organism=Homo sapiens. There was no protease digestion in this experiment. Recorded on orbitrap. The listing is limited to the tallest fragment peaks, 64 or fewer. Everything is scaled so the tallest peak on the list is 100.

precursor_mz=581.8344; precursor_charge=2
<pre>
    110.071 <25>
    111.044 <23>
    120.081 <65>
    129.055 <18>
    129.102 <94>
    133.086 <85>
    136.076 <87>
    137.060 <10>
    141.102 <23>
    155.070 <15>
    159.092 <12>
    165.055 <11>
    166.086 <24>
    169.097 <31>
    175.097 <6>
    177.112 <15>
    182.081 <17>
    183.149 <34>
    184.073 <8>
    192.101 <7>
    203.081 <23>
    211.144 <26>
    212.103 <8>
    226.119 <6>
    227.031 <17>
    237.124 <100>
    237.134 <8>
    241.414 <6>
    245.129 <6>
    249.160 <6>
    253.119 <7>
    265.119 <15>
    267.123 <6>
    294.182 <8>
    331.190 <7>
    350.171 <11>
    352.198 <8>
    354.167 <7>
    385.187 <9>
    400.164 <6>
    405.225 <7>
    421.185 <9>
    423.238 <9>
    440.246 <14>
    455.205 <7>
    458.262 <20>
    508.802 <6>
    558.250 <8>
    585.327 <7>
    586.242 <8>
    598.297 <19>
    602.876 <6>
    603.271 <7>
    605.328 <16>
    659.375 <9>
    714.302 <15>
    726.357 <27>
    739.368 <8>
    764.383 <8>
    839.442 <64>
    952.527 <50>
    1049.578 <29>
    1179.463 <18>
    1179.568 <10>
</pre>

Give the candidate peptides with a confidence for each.
LPLLQPRYY (confidence 99%)

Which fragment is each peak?
- 136.076: immonium Y
- 182.081: y1+
- 183.149: a2+
- 211.144: b2+
- 598.297: y4+
- 726.357: y5+
- 839.442: y6+
- 952.527: y7+
- 1049.578: y8+

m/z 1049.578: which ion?
That peak, m/z 1049.578, is y8+: the last 8 residues (PLLQPRYY), charge 1+.